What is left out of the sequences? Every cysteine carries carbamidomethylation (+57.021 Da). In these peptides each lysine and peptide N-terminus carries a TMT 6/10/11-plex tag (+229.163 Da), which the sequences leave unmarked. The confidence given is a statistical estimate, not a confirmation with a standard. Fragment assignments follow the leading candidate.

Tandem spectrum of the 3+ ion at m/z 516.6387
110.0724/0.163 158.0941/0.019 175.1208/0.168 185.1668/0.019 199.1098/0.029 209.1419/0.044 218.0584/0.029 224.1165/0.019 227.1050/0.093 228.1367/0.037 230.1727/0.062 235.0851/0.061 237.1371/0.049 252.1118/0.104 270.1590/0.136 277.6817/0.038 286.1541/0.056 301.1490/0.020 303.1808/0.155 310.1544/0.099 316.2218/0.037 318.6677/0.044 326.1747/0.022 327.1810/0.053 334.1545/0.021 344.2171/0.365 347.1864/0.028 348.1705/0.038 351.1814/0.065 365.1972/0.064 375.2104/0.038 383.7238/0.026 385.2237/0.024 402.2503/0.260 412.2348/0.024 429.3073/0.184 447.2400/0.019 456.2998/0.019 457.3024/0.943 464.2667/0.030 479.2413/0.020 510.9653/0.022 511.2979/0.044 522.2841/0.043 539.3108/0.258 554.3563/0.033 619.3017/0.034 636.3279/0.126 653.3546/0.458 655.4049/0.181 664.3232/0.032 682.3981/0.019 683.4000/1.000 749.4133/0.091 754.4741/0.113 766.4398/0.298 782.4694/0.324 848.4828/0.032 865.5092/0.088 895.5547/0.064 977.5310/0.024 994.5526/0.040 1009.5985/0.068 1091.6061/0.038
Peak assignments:
683.4000  b4
457.3024  b2
653.3546  y5
344.2171  b1
782.4694  b5
766.4398  y6
402.2503  y3
539.3108  y4
429.3073  a2
655.4049  a4
175.1208  y1
110.0724  H immonium
303.1808  y2
270.1590  y4^2+
636.3279  y5-NH3
754.4741  a5
252.1118  int. NH
227.1050  int. PE
749.4133  y6-NH3
865.5092  y7
1009.5985  b7
351.1814  int. NHV
365.1972  int. LNH
895.5547  b6
230.1727  intact tag
286.1541  y2-NH3
327.1810  y5^2+
237.1371  int. HV
209.1419  int. HV-CO
318.6677  y5-NH3^2+
522.2841  y4-NH3
994.5526  y8
1091.6061  y9
375.2104  y6-NH3^2+
316.2218  a1
228.1367  int. LN
554.3563  b3
848.4828  y7-NH3
464.2667  int. VLNH
199.1098  int. PE-CO
383.7238  y6^2+
977.5310  y8-NH3
385.2237  y3-NH3
510.9653  parent-NH3^3+
326.1747  int. PEV
479.2413  int. NHVQ
224.1165  int. NH-CO
158.0941  y1-NH3
Call: NLPEVLNHVQR
P(correct): 0.99
Alternatives: n/a
Mods: only the fixed ones; Molecular formula: C65[13C]4H115N20[15N]O19; Theoretical neutral mass: 1546.8783 Da; Precursor error: +10.3 ppm; Matched intensity: 92%; Bond coverage: 10 of 10; Protein: Precorrin-2 C20-methyltransferase (Dhaf_1297, B8G235); Protein's organism: Desulfitobacterium hafniense; Neutral mass: 1546.894 Da; Residues the ladder does not order: none

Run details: Sample: Desulfitobacterium hafniense DCB-2. Sample conditions: strain: DCB-2; material: cells; extract: OFF-Gel peptide fraction; fraction: 09. The peptides result from digestion with trypsin. Fragmentation was carried out by HCD, with Orbitrap Fusion Lumos as the instrument.